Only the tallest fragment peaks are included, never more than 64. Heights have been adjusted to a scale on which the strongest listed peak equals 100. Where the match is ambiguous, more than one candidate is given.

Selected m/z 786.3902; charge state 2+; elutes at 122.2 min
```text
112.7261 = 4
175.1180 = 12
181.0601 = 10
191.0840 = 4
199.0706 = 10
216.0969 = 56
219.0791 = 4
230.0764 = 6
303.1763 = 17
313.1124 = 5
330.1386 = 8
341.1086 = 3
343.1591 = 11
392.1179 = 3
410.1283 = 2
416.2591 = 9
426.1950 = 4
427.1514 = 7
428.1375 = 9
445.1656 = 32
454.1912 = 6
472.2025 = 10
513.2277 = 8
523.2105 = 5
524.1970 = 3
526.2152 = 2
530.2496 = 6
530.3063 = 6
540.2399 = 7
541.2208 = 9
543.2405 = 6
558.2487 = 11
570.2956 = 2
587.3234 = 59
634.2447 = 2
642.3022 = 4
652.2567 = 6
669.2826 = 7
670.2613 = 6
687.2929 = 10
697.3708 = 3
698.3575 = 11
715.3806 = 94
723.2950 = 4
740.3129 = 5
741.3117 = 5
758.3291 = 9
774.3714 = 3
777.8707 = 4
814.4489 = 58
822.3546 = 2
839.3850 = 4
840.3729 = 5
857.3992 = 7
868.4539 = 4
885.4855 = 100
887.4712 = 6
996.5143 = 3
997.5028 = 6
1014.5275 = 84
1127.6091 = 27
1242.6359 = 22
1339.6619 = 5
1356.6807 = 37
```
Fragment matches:
y1+: 175.12
b2-NH3+: 199.07
b2+: 216.10
int. ND: 230.08
y2+: 303.18
b3-NH3+: 313.11
b3+: 330.14
int. NDL: 343.16
y3+: 416.26
b4-H2O+: 427.15
b4-NH3+: 428.14
b4+: 445.17
int. NDLE: 472.20
y4+: 530.31
b5-H2O+: 540.24
b5-NH3+: 541.22
b5+: 558.25
y5-NH3+: 570.30
y5+: 587.32
b6-H2O+: 669.28
b6-NH3+: 670.26
b6+: 687.29
y6-NH3+: 698.36
y6+: 715.38
b7-H2O+: 740.31
b7+: 758.33
precursor-NH3++: 777.87
y7+: 814.45
b8-H2O+: 839.39
b8-NH3+: 840.37
b8+: 857.40
y8-NH3+: 868.45
y8+: 885.49
y9-H2O+: 996.51
y9-NH3+: 997.50
y9+: 1014.53
y10+: 1127.61
y11+: 1242.64
y12-NH3+: 1339.66
y12+: 1356.68
Shortlist:
1. SQNDLEAVQGNIQR 99%
Mods: none; Monoisotopic mass: 1570.7699 Da; Mass error: -2.6 ppm; Explained intensity: 88%; Cleavages seen: 12 of 13; Measured neutral mass: 1570.766 Da

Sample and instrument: Proteins were digested with trypsin. The instrument in this experiment was Q Exactive; ions were fragmented by HCD.